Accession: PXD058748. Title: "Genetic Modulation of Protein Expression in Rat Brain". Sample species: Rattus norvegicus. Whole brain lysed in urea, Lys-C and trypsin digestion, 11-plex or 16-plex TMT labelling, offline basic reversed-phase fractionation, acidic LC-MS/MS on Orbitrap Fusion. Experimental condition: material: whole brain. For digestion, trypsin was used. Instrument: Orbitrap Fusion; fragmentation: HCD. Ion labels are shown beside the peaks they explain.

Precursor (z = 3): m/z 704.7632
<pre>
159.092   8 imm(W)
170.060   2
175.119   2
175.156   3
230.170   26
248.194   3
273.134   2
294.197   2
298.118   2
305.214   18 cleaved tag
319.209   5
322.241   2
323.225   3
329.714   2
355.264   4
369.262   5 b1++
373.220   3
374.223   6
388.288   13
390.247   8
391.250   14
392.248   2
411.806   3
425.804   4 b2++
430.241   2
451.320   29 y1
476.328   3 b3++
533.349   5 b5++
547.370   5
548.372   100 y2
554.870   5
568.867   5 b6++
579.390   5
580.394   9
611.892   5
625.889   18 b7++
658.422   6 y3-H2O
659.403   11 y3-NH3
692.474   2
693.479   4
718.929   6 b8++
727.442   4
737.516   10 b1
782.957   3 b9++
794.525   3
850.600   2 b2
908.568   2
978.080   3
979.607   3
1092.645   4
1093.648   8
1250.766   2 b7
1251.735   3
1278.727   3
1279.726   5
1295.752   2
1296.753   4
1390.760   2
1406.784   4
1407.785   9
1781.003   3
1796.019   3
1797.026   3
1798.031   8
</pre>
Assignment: (+304.21)-K(+304.21)LTGGANWQPK(+304.21) [0.99]
Modified residues: a TMTpro tag on the N-terminus, a TMTpro tag on K1 and a TMTpro tag on K11
Chemical formula: C78[13C]21H161N19[15N]6O24
Theoretical neutral mass: 2111.2673 Da
Mass error: +0.2 ppm
Share of listed intensity explained: 51%
Backbone bonds with an ion: 9 of 10
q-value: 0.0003
Taxon: Rattus norvegicus
Order not shown by the fragments: none